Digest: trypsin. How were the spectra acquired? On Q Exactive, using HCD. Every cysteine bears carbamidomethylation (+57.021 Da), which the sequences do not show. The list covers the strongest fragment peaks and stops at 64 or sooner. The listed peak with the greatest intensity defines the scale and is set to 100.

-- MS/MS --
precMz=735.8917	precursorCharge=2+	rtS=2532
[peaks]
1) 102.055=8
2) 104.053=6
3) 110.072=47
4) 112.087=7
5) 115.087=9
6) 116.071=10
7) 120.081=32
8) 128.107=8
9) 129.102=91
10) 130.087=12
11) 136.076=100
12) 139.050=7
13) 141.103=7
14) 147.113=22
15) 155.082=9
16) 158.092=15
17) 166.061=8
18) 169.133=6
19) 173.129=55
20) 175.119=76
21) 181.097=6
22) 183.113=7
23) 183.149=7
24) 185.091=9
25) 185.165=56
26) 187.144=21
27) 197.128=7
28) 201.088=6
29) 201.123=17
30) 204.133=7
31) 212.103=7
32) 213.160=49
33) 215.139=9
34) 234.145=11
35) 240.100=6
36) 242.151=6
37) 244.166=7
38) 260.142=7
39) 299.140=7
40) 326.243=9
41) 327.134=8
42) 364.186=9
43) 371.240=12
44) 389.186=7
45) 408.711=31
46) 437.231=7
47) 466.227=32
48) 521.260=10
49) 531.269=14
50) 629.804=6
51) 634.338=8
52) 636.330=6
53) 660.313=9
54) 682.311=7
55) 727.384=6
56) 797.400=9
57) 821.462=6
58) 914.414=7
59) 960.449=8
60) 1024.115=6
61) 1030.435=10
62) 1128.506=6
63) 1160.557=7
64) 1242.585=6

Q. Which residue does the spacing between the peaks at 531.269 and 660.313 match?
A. That is a gap of 129.044, so it matches glutamate (E) (residue mass 129.043).

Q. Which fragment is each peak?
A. 175.12 (y1), 371.24 (y3), 531.27 (y4), 660.31 (y5), 408.71 (y6++), 466.23 (y7++), 213.16 (b2), 326.24 (b3), 158.09 (y1-NH3), 914.41 (y7-NH3), 1128.51 (y9-NH3), 185.17 (a2), 727.38 (parent-NH3++), 102.06 (imm(E)), 112.09 (imm(R-NH3))

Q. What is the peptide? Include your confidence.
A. IVLVDDRECPVR (0.99)

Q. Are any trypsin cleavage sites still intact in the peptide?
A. The number of missed sites is 1: after R7.

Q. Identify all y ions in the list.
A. y1, y3, y4, y5, y6 and y7.